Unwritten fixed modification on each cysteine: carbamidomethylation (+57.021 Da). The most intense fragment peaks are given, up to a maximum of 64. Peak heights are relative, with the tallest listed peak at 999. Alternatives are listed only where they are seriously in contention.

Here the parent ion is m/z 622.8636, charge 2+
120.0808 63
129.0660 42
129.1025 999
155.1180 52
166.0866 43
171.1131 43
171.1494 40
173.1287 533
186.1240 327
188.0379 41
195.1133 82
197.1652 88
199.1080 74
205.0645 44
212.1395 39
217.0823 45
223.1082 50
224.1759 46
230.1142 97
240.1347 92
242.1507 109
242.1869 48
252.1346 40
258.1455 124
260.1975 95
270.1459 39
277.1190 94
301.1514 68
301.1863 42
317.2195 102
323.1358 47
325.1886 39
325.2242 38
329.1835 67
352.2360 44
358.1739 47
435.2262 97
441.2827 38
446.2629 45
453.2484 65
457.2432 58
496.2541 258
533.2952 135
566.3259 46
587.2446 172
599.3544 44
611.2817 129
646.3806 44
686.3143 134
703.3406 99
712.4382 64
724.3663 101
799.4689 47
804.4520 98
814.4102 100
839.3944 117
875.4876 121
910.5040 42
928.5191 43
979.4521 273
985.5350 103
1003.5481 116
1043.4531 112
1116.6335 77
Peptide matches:
1. KIQAGTISEGKL, secure
Error: -0.8 ppm
Intensity explained: 22%
Bonds covered: 9 of 11
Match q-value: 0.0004
Precursor neutral mass: 1243.713 Da
Residues the ladder does not order: G5-T6, K11-L12
Peak assignments: y2 = 260.20, y3 = 317.22, y4 = 446.26, y5 = 533.30, y6 = 646.38, y8 = 804.45, y9 = 875.49, y10 = 1003.55, y11 = 1116.63, b2 = 242.19, b4 = 441.28, b6 = 599.35, b7 = 712.44, b8 = 799.47, b9 = 928.52, b10 = 985.54, b2-H2O = 224.18, b3-H2O = 352.24, b9-H2O = 910.50, int. AGT = 230.11, int. QAGT = 358.17

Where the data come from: Species: Caenorhabditis elegans. The sample: strain: syp-4::ha(ie29); gfp::cosa-1(meIs8); genotype: HA-tagged SYP-4, GFP-tagged COSA-1; material: meiotic nuclei from germline; time: young adult (48 hours after L1); medium: peptone-enriched nematode growth medium with E. coli OP50; treatment: bait: anti-HA antibody (SYP-4::HA); extract: anti-HA immunoprecipitation, in-gel digestion. The protein sample was treated with chymotrypsin for digestion.